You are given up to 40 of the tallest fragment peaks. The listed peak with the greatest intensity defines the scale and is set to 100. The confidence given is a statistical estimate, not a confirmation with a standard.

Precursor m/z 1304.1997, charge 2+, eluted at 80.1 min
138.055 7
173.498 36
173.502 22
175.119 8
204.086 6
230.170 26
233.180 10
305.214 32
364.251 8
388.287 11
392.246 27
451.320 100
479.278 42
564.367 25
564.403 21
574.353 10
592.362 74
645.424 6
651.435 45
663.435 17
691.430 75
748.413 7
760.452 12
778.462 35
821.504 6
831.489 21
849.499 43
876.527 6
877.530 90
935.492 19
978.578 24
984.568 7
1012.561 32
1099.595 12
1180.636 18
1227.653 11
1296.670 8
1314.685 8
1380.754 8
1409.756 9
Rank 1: [TMTpro]-SSLVSAYSQSISDTPESIK[TMTpro] (confidence 0.99)
Mods: a TMTpro tag on the N-terminus and a TMTpro tag on K19; Formula: C101[13C]14H189N23[15N]4O40; Precursor mass error: -3.4 ppm; Bonds covered: 16 of 18; Source protein: Double zinc ribbon and ankyrin repeat-containing protein 1 (Dzank1, D4A039); Protein positions: 593-611; Species: Rattus norvegicus; Observed mass: 2606.385 Da
Fragment assignments: 451.320 y1 | 564.403 y2 | 651.435 y3 | 877.530 y5 | 978.578 y6 | 1180.636 y8 | 1380.754 y10 | 392.246 b1 | 479.278 b2 | 592.362 b3 | 691.430 b4 | 778.462 b5 | 849.499 b6 | 1012.561 b7 | 1099.595 b8 | 1227.653 b9 | 1314.685 b10 | 574.353 b3-H2O | 760.452 b5-H2O | 831.489 b6-H2O | 1296.670 b10-H2O | 1409.756 b11-H2O | 364.251 a1 | 564.367 a3 | 663.435 a4 | 821.504 a6 | 984.568 a7 | 305.214 tag ion

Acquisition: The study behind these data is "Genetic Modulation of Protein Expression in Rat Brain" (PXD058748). Biological source: Rattus norvegicus. Recorded for this sample: material: whole brain. Proteolysis was carried out with trypsin. MS2 spectra: HCD, acquired on Orbitrap Fusion.